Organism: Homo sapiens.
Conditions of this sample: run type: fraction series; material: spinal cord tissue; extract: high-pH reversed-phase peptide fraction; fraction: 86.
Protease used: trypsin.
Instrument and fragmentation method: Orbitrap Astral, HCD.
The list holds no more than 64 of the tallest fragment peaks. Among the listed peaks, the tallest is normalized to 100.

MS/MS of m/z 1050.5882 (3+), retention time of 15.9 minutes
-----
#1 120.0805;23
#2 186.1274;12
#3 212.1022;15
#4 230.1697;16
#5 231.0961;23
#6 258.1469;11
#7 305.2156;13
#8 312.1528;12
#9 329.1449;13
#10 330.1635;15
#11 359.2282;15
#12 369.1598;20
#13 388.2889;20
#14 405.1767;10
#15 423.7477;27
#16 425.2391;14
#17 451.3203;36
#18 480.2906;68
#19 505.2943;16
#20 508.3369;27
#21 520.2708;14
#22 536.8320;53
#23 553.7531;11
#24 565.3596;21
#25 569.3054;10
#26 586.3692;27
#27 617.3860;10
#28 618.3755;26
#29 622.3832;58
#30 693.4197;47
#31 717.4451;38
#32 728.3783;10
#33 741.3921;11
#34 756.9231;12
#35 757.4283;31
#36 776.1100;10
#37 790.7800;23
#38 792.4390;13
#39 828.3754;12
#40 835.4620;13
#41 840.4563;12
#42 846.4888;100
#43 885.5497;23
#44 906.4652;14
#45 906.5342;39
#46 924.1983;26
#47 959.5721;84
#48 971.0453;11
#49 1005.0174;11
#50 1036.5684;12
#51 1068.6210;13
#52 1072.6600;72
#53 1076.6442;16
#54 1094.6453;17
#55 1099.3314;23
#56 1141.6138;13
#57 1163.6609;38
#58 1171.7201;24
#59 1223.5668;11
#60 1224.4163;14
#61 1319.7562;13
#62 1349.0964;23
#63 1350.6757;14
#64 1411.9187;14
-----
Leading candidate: [TMTpro]-AELVEIIVETEAQTGVSGINVAGGGK[TMTpro]
Reliability: high
Modified residues: a TMTpro tag on the N-terminus and a TMTpro tag on K26 | Elemental formula: C125[13C]14H235N31[15N]4O46 | Calculated mass: 3148.7477 Da | Error: -1.5 ppm | Share of listed intensity explained: 49% | Bonds covered: 16 of 25 | Taxon: Homo sapiens | Precursor neutral mass: 3148.743 Da
Matched peaks: 231.0961: int ET, 305.2156: tag ion, 312.1528: int VET-H2O, 329.1449: int EAQ, 330.1635: int VET, 451.3203: y1, 505.2943: b2, 508.3369: y2, 565.3596: y3, 618.3755: b3, 622.3832: y4, 693.4197: y5, 717.4451: b4, 846.4888: b5, 906.5342: y7, 959.5721: b6, 1072.6600: b7, 1076.6442: y9, 1163.6609: y10, 1171.7201: b8, 1319.7562: y12